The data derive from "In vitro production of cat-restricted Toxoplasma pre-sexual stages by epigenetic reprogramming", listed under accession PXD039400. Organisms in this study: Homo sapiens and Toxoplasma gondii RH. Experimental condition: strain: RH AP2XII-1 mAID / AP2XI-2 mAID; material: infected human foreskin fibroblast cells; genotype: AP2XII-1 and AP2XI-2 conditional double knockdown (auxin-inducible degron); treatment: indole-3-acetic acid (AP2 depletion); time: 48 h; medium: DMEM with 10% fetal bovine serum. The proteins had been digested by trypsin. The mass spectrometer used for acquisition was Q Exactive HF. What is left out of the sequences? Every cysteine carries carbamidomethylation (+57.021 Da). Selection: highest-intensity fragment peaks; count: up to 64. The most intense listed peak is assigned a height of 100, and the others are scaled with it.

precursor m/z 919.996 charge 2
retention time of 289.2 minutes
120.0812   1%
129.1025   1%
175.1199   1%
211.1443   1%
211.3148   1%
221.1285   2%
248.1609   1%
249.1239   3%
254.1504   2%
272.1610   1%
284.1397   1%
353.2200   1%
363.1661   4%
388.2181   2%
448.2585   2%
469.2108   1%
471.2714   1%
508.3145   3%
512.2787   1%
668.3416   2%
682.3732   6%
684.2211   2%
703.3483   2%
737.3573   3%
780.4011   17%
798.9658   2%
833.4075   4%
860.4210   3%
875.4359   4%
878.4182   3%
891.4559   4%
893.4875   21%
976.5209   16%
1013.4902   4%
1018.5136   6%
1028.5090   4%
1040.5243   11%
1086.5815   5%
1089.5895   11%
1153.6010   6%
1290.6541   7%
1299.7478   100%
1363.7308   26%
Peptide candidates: {"TFNLPLLM[Oxidation]LGGGGYTIR": "99%"}
Mods: oxidation on M8
Chemical formula: C84H135N21O23S
Theoretical neutral mass: 1837.9760 Da
Matched intensity: 72%
Bond coverage: 8 of 16
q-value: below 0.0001
Protein match: Histone deacetylase 2 (HDAC2, Q92769)
Species: Homo sapiens
Annotation:
120.0812   1% "imm(F)"
129.1025   1% "unassigned"
175.1199   1% "y1"
211.1443   1% "unassigned"
211.3148   1% "unassigned"
221.1285   2% "a2"
248.1609   1% "unassigned"
249.1239   3% "b2"
254.1504   2% "unassigned"
272.1610   1% "unassigned"
284.1397   1% "unassigned"
353.2200   1% "unassigned"
363.1661   4% "b3"
388.2181   2% "unassigned"
448.2585   2% "unassigned"
469.2108   1% "unassigned"
471.2714   1% "unassigned"
508.3145   3% "unassigned"
512.2787   1% "unassigned"
668.3416   2% "unassigned"
682.3732   6% "y13²⁺"
684.2211   2% "unassigned"
703.3483   2% "unassigned"
737.3573   3% "unassigned"
780.4011   17% "y8"
798.9658   2% "unassigned"
833.4075   4% "unassigned"
860.4210   3% "unassigned"
875.4359   4% "unassigned"
878.4182   3% "unassigned"
891.4559   4% "unassigned"
893.4875   21% "y9"
976.5209   16% "y10-CH4SO"
1013.4902   4% "unassigned"
1018.5136   6% "unassigned"
1028.5090   4% "unassigned"
1040.5243   11% "y10"
1086.5815   5% "unassigned"
1089.5895   11% "unassigned"
1153.6010   6% "y11"
1290.6541   7% "unassigned"
1299.7478   100% "y13-CH4SO"
1363.7308   26% "y13"